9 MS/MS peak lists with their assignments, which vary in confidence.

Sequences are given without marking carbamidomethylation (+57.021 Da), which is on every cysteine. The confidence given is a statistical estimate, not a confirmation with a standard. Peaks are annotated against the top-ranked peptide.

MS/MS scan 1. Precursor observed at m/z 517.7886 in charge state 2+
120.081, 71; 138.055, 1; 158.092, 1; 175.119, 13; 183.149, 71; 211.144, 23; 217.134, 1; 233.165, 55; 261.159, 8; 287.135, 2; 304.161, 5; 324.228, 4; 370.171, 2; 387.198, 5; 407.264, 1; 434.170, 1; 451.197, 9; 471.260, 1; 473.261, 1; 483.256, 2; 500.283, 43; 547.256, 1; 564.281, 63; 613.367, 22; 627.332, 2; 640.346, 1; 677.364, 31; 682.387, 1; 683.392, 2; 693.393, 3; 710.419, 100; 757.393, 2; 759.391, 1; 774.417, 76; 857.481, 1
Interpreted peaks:
ion	m/z
y1 +R	175.119
y2 +E	304.161
y3 +M(+15.99)	451.197
y4 +L	564.281
y5 +I	677.364
y6 +P	774.417
b2 +LF	261.159
y1-NH3	158.092
y2-NH3	287.135
y3-CH4SO	387.198
y3-NH3	434.170
y4-CH4SO	500.283
y4-NH3	547.256
y5-CH4SO	613.367
y6-CH4SO	710.419
y6-NH3	757.393
a2	233.165
internal PI-CO	183.149
internal PI	211.144
internal PIL	324.228
internal PILM(+15.99)	471.260
F immonium	120.081
Sequence: LFPILM(+15.99)ER, probability 99%
Formula: C48H79N11O12S
Measured neutral mass: 1033.563 Da

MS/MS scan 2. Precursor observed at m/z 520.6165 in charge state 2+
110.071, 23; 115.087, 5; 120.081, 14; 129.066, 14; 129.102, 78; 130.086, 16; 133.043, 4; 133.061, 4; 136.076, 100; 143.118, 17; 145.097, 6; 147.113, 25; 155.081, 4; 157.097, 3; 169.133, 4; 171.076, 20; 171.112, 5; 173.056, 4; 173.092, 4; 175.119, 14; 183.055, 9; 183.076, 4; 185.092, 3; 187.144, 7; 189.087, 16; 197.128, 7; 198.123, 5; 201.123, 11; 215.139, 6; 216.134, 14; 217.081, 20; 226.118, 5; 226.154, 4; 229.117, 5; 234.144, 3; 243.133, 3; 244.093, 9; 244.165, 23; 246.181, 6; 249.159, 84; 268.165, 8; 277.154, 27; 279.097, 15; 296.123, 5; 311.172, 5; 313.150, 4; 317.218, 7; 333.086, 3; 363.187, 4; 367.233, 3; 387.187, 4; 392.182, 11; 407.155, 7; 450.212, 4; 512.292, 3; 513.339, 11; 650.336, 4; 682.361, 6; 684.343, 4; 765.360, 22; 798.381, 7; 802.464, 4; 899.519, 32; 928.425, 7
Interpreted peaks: -
Sequence: unknown
Measured neutral mass: 1039.218 Da

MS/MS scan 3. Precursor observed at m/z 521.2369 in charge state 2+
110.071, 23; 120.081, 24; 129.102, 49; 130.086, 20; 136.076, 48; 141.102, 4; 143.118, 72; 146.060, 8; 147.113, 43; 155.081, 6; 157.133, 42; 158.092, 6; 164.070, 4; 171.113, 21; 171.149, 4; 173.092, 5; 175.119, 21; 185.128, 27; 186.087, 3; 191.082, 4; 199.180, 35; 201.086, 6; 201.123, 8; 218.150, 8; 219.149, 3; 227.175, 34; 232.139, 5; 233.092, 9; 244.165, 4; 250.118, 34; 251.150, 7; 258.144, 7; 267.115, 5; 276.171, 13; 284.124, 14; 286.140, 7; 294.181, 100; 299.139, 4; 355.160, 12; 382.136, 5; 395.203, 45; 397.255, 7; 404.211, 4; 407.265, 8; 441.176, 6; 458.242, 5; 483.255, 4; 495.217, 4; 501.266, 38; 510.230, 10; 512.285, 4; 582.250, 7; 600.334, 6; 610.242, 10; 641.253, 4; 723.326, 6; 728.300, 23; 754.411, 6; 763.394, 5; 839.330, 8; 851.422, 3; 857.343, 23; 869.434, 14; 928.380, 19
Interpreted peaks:
ion	m/z
y1 +R	175.119
y3 +GY	395.203
y4 +D	510.230
y6 +SM	728.300
y7 +E	857.343
y8 +A	928.380
b2 +LA	185.128
y1-NH3	158.092
y7-H2O	839.330
a2	157.133
Y immonium	136.076
Sequence: LAESMDGYR, probability 95%
Formula: C43H68N12O16S
Measured neutral mass: 1040.459 Da

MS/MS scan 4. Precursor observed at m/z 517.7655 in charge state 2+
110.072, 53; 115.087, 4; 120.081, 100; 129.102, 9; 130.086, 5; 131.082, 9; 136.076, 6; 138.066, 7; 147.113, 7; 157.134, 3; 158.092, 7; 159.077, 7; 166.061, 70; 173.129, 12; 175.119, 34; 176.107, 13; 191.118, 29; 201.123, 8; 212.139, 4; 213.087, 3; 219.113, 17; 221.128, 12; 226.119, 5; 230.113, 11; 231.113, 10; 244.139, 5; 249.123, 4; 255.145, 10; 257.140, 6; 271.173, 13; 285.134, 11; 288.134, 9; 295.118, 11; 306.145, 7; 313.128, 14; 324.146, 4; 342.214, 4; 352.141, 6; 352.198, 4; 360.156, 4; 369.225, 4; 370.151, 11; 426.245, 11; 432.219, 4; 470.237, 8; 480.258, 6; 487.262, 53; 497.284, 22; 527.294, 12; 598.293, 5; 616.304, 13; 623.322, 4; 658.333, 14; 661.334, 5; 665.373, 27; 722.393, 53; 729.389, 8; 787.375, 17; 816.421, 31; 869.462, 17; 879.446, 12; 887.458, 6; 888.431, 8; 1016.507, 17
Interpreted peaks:
ion	m/z
y1 +R	175.119
y4 +PSQ	487.262
y5 +E	616.304
y6 +L	729.389
y7 +S	816.421
y8 +A	887.458
b2 +FA	219.113
b3 +S	306.145
y1-NH3	158.092
y4-NH3	470.237
y5-H2O	598.293
b3-H2O	288.134
a2	191.118
F immonium	120.081
Sequence: FASLEPSQR, probability 95%
Formula: C45H71N13O15
Measured neutral mass: 1033.516 Da

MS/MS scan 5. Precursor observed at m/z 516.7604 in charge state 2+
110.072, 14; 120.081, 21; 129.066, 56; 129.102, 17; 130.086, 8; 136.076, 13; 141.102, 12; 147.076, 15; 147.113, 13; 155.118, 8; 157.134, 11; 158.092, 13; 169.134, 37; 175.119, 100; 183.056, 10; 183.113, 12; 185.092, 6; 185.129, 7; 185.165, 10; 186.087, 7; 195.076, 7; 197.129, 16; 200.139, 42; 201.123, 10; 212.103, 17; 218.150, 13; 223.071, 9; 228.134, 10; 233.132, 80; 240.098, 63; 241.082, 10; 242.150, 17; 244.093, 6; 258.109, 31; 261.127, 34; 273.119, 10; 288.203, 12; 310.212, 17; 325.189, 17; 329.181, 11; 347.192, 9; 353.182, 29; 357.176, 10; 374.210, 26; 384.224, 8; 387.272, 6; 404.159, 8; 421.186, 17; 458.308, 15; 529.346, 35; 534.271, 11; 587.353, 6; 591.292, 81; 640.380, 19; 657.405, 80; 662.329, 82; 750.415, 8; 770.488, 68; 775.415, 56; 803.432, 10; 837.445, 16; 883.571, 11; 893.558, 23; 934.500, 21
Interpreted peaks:
ion	m/z
y1 +R	175.119
y3 +MD	421.186
y4 +L	534.271
y5 +G	591.292
y6 +A	662.329
y7 +L	775.415
b2 +EQ	258.109
y1-NH3	158.092
y2-NH3	273.119
y3-NH3	404.159
b2-H2O	240.098
b2-NH3	241.082
b3-H2O	353.182
internal LAG	242.150
Sequence: EQLAGLMDR, probability 98%
Formula: C42H73N13O15S
Measured neutral mass: 1031.506 Da

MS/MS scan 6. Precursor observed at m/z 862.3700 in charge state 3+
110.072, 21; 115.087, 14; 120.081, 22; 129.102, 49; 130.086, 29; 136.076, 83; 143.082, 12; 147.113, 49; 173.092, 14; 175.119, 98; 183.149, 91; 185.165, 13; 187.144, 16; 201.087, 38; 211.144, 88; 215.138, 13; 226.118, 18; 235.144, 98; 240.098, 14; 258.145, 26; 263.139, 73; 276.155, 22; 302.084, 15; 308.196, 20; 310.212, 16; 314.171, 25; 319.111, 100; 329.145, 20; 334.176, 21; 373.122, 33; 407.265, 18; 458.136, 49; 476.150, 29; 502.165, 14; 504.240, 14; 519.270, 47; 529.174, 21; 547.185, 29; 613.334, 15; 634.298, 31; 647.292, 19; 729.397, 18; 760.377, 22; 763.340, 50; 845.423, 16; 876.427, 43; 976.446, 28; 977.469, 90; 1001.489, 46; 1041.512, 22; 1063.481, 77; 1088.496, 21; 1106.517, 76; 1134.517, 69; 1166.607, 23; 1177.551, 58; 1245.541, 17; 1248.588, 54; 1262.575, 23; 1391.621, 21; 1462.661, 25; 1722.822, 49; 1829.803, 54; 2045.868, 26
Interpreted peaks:
ion	m/z
y1 +K	147.113
y6	729.397
y18(2+)	976.446
y20(2+) +SS	1063.481
b5	547.185
y1-H2O	129.102
y1-NH3	130.086
b5-H2O	529.174
F immonium	120.081
Sequence: (-17.03)-QNSM(+15.99)SSLFAM(+15.99)GNEVAGGCEPAERK, probability 40%; or other, probability 60%
Measured neutral mass: 2584.088 Da

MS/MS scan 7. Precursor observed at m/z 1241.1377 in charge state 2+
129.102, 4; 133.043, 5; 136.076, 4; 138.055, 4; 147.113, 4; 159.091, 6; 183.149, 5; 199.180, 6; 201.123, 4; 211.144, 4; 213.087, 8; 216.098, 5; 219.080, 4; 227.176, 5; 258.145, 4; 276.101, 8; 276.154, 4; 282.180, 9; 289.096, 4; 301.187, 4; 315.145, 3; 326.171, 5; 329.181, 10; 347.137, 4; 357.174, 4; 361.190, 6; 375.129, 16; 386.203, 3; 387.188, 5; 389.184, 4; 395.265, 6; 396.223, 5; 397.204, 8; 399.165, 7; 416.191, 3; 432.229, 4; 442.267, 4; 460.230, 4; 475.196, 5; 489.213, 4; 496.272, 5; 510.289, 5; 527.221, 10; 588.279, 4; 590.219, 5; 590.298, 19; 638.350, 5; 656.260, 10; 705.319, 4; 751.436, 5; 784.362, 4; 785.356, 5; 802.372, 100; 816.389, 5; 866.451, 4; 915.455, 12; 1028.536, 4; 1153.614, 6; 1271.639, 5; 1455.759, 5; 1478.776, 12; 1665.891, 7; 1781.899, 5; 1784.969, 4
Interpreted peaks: -
Sequence: none found
Measured neutral mass: 2480.261 Da

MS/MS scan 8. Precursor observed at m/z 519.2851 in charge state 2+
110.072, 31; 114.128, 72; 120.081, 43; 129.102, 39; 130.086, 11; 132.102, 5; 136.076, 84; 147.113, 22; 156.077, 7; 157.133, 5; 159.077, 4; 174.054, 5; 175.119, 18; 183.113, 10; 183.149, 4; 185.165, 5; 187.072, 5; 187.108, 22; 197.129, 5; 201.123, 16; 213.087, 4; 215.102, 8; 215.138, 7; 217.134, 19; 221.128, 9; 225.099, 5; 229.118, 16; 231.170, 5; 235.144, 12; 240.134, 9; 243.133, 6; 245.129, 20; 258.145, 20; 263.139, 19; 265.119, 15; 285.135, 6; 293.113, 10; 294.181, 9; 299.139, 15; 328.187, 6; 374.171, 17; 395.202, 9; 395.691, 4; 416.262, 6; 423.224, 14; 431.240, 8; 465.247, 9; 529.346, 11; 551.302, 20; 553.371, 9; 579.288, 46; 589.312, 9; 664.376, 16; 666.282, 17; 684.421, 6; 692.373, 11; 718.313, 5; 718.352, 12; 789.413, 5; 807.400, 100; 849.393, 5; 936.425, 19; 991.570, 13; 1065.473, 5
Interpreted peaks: -
Sequence: no peptide assigned
Measured neutral mass: 1036.556 Da

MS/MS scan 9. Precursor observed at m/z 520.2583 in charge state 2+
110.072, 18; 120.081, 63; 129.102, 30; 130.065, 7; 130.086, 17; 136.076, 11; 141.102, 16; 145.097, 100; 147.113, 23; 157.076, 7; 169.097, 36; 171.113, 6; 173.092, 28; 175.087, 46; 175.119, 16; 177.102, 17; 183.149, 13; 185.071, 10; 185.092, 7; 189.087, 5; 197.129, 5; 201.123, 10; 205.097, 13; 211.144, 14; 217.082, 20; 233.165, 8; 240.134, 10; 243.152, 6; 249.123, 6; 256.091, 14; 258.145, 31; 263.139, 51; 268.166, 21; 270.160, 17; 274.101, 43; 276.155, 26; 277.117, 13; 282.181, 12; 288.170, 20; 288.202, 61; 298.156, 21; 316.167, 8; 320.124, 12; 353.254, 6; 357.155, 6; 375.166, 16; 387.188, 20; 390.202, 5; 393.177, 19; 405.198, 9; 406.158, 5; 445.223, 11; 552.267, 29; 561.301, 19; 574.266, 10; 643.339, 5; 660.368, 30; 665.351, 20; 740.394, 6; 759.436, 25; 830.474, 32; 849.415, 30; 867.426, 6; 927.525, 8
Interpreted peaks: -
Sequence: no peptide assigned
Measured neutral mass: 1038.502 Da

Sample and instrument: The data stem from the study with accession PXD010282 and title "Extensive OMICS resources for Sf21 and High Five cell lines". The study covers Spodoptera frugiperda and Trichoplusia ni. Digested with trypsin. Where isotope peaks gave a fragment's charge, it was converted to its singly charged m/z.